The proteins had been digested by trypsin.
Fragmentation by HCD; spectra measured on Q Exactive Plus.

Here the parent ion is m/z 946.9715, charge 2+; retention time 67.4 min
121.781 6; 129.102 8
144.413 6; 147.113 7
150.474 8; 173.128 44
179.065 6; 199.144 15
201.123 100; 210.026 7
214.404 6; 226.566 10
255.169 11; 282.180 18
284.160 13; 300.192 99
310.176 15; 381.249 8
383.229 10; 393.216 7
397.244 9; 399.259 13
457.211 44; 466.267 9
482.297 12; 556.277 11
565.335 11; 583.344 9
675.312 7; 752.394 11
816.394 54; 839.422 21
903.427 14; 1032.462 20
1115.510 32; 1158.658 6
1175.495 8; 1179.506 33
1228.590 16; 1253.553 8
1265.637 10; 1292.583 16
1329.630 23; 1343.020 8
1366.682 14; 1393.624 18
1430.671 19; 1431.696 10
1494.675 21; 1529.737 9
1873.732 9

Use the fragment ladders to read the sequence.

With a charge of 2+, the precursor at m/z 946.9715 amounts to 1891.928 Da as a neutral molecule.

y ions: C-terminus first, starting mass water plus a proton (19.018):
y1 147.113: +128.095 = K
y2 310.176: +163.063 = Y
y3 457.211: +147.035 = M(+15.99)
y4 556.277: +99.066 = V
y6 816.394: +260.117 = possibly L/I + M(+15.99), or P + Y (order not shown)
y7 903.427: +87.033 = S
y8 1032.462: +129.035 = E
y9 1179.506: +147.044 = M(+15.99)
y10 1292.583: +113.077 = L/I
y11 1393.624: +101.041 = T
y12 1494.675: +101.051 = T
Final y -> MH+: 398.26 = a gap, left open

b series from the N-terminal end, starting value H+ (1.007):
b2 201.123: +200.116 = possibly L/I + S, or T + V (order not shown)
b3 300.192: +99.069 = V
b4 399.259: +99.067 = V

These steps get as far as (200.116 Da)VVTTLM[Oxidation]ES(260.117 Da)VM[Oxidation]YK, leaving the gaps open. Mass does not tell L from I, so L stands for either.

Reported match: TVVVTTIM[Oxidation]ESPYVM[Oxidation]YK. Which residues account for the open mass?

The gap of 200.116 is TV, calculated 200.116.
The gap of 260.117 is PY, calculated 260.116.
The whole peptide comes to 1891.931 Da, against 1891.928 measured.

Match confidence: 99%
Peak annotations: y1 147.113, y2 310.176, y3 457.211, y4 556.277, y6 816.394, y7 903.427, y8 1032.462, y9 1179.506, y10 1292.583, y11 1393.624, y12 1494.675, b2 201.123, b3 300.192, b4 399.259, y1-H2O 129.102, y6-CH4SO 752.394, y9-CH4SO 1115.510, y10-CH4SO 1228.590, y11-CH4SO 1329.630, b3-H2O 282.180, b4-H2O 381.249, b5-H2O 482.297, b6-H2O 583.344, a2 173.128, VV internal 199.144